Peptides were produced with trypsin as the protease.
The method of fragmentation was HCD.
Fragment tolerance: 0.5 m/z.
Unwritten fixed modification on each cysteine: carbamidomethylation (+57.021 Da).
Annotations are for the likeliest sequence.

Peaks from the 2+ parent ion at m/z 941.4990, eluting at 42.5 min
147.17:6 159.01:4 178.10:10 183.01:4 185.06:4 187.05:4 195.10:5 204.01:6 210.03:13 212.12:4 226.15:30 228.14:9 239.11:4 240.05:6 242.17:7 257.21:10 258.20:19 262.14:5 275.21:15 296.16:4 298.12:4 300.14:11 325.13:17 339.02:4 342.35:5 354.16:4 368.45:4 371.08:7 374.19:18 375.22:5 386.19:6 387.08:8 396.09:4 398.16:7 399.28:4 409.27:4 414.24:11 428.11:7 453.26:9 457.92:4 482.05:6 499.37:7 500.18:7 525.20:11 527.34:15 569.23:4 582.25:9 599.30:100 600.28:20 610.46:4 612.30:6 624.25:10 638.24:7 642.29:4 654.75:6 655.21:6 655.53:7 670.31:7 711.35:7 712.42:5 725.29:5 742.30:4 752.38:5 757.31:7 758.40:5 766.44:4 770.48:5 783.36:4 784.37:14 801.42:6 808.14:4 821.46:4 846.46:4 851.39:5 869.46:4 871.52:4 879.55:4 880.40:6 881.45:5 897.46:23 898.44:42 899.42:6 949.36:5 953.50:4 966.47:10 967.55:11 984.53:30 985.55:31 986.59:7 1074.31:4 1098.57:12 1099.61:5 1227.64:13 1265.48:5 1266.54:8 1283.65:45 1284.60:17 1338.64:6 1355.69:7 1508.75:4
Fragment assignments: y1 = 147.17, y2 = 275.21, y3 = 374.19, y5 = 599.30, y7 = 801.42, y8 = 898.44, y9 = 985.55, y10 = 1098.57, y11 = 1227.64, y12 = 1355.69, b2 = 228.14, b4 = 414.24, b5 = 527.34, b7 = 784.37, b8 = 897.46, b9 = 984.53, b12 = 1283.65, b14 = 1508.75, y2-NH3 = 258.20, y5-NH3 = 582.25, y7-H2O = 783.36, y12-NH3 = 1338.64, b2-H2O = 210.03, b7-H2O = 766.44, b8-H2O = 879.55, b9-H2O = 966.47, b9-NH3 = 967.55, b12-NH3 = 1266.54, a3 = 257.21, a4 = 386.19, a5 = 499.37, a8 = 869.46, y3 13C = 375.22, y5 13C = 600.28, y8 13C = 899.42, y9 13C = 986.59, y10 13C = 1099.61, b12 13C = 1284.60
Assignment: KVGELQELSPSDPQVQK
Confidence: confident, 99%
Monoisotopic mass: 1880.9844 Da; Explained intensity: 60%; Bond coverage: 12 of 16; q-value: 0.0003